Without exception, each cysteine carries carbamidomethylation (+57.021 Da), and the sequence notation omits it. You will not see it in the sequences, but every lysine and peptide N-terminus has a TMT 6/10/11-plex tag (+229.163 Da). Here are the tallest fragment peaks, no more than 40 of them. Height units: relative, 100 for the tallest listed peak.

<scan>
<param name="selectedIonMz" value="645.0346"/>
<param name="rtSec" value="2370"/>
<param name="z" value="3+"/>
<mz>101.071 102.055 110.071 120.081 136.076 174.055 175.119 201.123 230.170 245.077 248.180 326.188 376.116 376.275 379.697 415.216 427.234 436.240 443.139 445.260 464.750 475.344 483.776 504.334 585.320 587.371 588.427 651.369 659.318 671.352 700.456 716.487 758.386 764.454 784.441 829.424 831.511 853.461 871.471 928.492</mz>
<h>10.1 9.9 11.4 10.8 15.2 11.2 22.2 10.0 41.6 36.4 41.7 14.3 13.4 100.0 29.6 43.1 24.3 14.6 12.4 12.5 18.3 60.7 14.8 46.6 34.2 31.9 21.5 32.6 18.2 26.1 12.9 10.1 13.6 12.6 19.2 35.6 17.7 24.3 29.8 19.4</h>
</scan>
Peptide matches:
#1 QSPELSINALM[+15.9949]QK (confidence 99%)
Molecular formula: C78[13C]8H147N19[15N]2O26S
Mass error: +3.3 ppm
Backbone bonds with an ion: 8 of 12
Measured neutral mass: 1932.082 Da
Order not shown by the fragments: Q1-S2, P3-E4, I7-A9
Annotated peaks: 376.275 y1, 504.334 y2, 651.369 y3, 326.188 y3^2+, 764.454 y4, 445.260 b2, 671.352 b4, 784.441 b5, 871.471 b6, 587.371 y3-CH4SO, 700.456 y4-CH4SO, 853.461 b6-H2O, 101.071 imm Q, 102.055 imm E, 230.170 whole tag

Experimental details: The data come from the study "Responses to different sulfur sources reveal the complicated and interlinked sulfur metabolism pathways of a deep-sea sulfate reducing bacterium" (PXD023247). This sample is of Oceanidesulfovibrio marinus origin. Sample conditions: run type: fraction series; strain: CS1; material: cells. Protein digestion was performed with trypsin. The spectra come from Q Exactive Plus, and fragmentation was by HCD.